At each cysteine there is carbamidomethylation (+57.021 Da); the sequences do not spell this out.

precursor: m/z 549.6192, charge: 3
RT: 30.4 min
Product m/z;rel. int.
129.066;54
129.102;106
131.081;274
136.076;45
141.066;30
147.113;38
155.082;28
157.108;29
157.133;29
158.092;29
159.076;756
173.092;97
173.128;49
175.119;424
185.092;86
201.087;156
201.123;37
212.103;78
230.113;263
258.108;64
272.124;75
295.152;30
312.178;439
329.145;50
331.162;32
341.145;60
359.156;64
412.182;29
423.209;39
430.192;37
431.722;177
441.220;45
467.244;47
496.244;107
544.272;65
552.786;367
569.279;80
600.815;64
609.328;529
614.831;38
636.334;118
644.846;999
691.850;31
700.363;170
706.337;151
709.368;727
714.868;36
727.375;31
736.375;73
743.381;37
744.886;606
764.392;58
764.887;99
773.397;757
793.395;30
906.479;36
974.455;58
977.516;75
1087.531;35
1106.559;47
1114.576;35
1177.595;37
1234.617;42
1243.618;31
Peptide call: TGAEALLERHQEHR - 99%
PTMs: none
Elemental formula: C68H111N25O23
Error: +4.4 ppm
Share of listed intensity explained: 90%
Bonds covered: 13 of 13
From protein: Spectrin alpha chain, non-erythrocytic 1 (SPTAN1, Q13813)
Protein's organism: Homo sapiens
Neutral mass: 1645.836 Da
Residues the ladder does not order: none
Marked peaks: 175.119 [y1 +R], 312.178 [y2 +H], 441.220 [y3 +E], 569.279 [y4 +Q], 706.337 [y5 +H], 431.722 [y6²⁺ +R], 496.244 [y7²⁺ +E], 552.786 [y8²⁺ +L], 609.328 [y9²⁺ +L], 644.846 [y10²⁺ +A], 709.368 [y11²⁺ +E], 744.886 [y12²⁺ +A], 773.397 [y13²⁺ +G], 159.076 [b2 +TG], 230.113 [b3 +A], 359.156 [b4 +E], 430.192 [b5 +A], 157.108 [y1-H2O], 158.092 [y1-NH3], 295.152 [y2-NH3], 423.209 [y3-H2O], 974.455 [y7-NH3], 1087.531 [y8-NH3], 544.272 [y8-NH3²⁺], 600.815 [y9-NH3²⁺], 636.334 [y10-NH3²⁺], 700.363 [y11-H2O²⁺], 736.375 [y12-NH3²⁺], 764.392 [y13-H2O²⁺], 764.887 [y13-NH3²⁺], 141.066 [b2-H2O], 212.103 [b3-H2O], 341.145 [b4-H2O], 412.182 [b5-H2O], 131.081 [a2], 331.162 [a4], 129.066 [GA internal], 173.092 [AE-CO internal], 201.087 [AE internal], 258.108 [QE internal], 272.124 [AEA internal], 329.145 [GAEA internal]

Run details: Organism(s): Homo sapiens. Which fragmentation method? HCD.